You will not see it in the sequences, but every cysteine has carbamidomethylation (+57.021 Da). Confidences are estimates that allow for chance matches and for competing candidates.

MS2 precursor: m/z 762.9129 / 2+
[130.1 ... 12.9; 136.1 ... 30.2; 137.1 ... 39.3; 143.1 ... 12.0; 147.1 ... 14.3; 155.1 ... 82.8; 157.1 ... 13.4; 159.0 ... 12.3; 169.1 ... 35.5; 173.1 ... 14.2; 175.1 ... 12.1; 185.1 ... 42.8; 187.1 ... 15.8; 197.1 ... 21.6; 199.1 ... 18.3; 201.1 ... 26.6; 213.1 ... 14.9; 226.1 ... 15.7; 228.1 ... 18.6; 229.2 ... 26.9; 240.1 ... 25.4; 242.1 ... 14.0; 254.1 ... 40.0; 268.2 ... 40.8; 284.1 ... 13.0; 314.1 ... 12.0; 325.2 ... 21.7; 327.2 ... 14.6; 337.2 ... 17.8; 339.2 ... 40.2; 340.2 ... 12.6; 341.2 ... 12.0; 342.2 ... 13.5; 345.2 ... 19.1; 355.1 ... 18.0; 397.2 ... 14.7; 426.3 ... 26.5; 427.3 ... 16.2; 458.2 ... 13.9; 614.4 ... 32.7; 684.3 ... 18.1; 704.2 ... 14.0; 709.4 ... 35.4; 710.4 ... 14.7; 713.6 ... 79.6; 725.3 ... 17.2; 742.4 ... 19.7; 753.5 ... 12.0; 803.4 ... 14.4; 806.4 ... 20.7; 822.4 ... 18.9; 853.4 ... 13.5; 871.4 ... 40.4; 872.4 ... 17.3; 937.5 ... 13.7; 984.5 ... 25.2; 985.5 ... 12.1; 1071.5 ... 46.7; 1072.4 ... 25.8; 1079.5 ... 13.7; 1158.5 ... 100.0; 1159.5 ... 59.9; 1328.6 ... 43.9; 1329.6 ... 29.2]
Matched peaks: 155.1 [y1 +K(+8.01)]; 268.2 [y2 +L]; 325.2 [y3 +G]; 426.3 [y4 +T]; 614.4 [y6 +GM]; 742.4 [y7 +Q]; 871.4 [y8 +E]; 984.5 [y9 +I]; 1071.5 [y10 +S]; 1158.5 [y11 +S]; 1328.6 [y13 +GI]; 713.6 [y14++ +P]; 197.1 [b2 +VP]; 254.1 [b3 +G]; 137.1 [y1-H2O]; 725.3 [y7-NH3]; 853.4 [y8-H2O]; 169.1 [a2]; 226.1 [a3]; 339.2 [a4]; 872.4 [y8 isotope]; 985.5 [y9 isotope]; 1072.4 [y10 isotope]; 1159.5 [y11 isotope]; 1329.6 [y13 isotope]
Candidates:
- VPGISSIEQGMTGLK(+8.01): 99%
Molecular formula: C59[13C]6H113N15[15N]2O22S | Theoretical neutral mass: 1523.8109 Da | Precursor error: +0.2 ppm | From protein: YTH domain-containing family protein 3 (YTHDF3, Q7Z739) | Observed mass: 1523.811 Da | Residues whose order the peaks leave open: G10-M11

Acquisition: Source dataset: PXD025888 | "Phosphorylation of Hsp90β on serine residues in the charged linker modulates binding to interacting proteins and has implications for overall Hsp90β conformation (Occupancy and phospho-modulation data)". The sample analysed here came from Homo sapiens. Instrument of acquisition: Orbitrap Fusion. MS2 resolution: low (0.5 m/z tolerance).